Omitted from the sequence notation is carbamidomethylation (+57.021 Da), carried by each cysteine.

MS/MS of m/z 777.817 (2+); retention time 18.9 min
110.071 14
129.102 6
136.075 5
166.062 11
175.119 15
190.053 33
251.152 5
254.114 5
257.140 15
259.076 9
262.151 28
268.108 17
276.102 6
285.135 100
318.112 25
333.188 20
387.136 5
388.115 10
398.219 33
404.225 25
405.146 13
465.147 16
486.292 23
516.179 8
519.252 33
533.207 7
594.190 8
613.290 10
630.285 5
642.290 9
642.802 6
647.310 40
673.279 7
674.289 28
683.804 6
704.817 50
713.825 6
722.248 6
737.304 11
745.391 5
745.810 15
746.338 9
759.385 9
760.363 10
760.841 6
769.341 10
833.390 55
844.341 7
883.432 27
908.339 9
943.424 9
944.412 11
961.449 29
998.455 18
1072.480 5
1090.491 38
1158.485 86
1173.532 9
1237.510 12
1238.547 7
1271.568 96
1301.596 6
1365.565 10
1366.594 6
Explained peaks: 175.119 -> y1 | 190.053 -> b1 | 254.114 -> b2-CH4SO | 262.151 -> y2 | 318.112 -> b2 | 333.188 -> y3 | 387.136 -> int QM[Oxidation]E-H2O | 404.225 -> y4 | 405.146 -> int QM[Oxidation]E | 465.147 -> b3 | 519.252 -> y5 | 594.190 -> b4 | 630.285 -> y6-NH3 | 647.310 -> y6 | 674.289 -> y11-H2O^2 | 722.248 -> b5 | 833.390 -> y7 | 961.449 -> y8 | 1072.480 -> y9-H2O | 1090.491 -> y9 | 1173.532 -> y10-CH4SO
Match: [Acetyl]-M[Oxidation]QM[Oxidation]EQWQDAASR, 0.99
PTMs: acetylation on the N-terminus, oxidation on M1 and oxidation on M3
Chemical formula: C62H95N19O24S2
Calculated monoisotopic mass: 1553.6239 Da
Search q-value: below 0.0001
Another precursor seems to contribute: FHICDGNVTYSSR/2 at m/z 778.36, with 285.135 -> b2 | 398.219 -> b3 | 613.290 -> y5 | 673.279 -> b5 | 844.341 -> b7 | 883.432 -> y8 | 998.455 -> y9 | 1158.485 -> y10 | 1271.568 -> y11

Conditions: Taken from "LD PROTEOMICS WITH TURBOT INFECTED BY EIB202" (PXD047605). Sample origin: Scophthalmus maximus. Turbot were injected intraperitoneally with PBS, live Edwardsiella piscicida EIB202, or inactivated EIB202 to test how immune stimulation changes the liver lipid droplet proteome. Liver lipid droplets were isolated 48 hours after injection and analysed by label-free quantitative proteomics. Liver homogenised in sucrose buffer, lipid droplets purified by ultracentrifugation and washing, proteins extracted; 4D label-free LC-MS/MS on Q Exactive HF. Sample details: material: liver lipid droplets; time: 48 hours post-injection; treatment: PBS injection (control). The proteins underwent trypsin digestion. How were the spectra acquired? On Q Exactive HF, using HCD.